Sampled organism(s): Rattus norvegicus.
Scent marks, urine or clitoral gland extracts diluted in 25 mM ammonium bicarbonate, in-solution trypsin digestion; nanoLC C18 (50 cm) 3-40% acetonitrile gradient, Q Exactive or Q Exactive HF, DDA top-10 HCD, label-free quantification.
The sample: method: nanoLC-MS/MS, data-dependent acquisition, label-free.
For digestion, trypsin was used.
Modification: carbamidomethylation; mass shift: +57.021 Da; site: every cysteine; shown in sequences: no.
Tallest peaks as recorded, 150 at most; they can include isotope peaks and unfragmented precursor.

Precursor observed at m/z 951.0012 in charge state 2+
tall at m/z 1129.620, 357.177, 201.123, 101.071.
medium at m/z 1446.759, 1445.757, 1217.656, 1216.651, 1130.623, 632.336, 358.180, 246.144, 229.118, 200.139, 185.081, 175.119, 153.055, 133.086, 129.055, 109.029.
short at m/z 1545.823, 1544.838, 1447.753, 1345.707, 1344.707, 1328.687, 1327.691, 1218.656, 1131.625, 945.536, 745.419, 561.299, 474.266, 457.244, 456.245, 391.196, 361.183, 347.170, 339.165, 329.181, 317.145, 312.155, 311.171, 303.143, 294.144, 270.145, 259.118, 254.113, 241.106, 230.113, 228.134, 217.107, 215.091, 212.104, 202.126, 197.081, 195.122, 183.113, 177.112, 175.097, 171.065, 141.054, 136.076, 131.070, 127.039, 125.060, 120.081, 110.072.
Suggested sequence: DIQVTQSPSSLLASLGER, very high, 99%
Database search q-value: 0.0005 | Measured neutral mass: 1899.988 Da
Assignments: 101.071 (imm Q), 175.119 (y1+), 200.139 (internal QV-CO), 201.123 (a2+), 202.126 (a2+ 13C), 212.104 (internal TQ-H2O), 228.134 (internal QV), 229.118 (b2+), 230.113 (internal TQ), 317.145 (internal TQS), 329.181 (a3+), 339.165 (b3-H2O+), 357.177 (b3+), 358.180 (b3+ 13C), 361.183 (y3+), 456.245 (b4+), 457.244 (internal QVTQ), 474.266 (y4+), 561.299 (y5+), 632.336 (y6+), 745.419 (y7+), 945.536 (y9+), 1129.620 (y11+), 1130.623 (y11+ 13C), 1131.625 (y11+ 13C2), 1216.651 (y12+), 1217.656 (y12+ 13C), 1218.656 (y12+ 13C2), 1327.691 (y13-NH3+), 1328.687 (y13-NH3+ 13C), 1344.707 (y13+), 1345.707 (y13+ 13C), 1445.757 (y14+), 1446.759 (y14+ 13C), 1447.753 (y14+ 13C2), 1544.838 (y15+)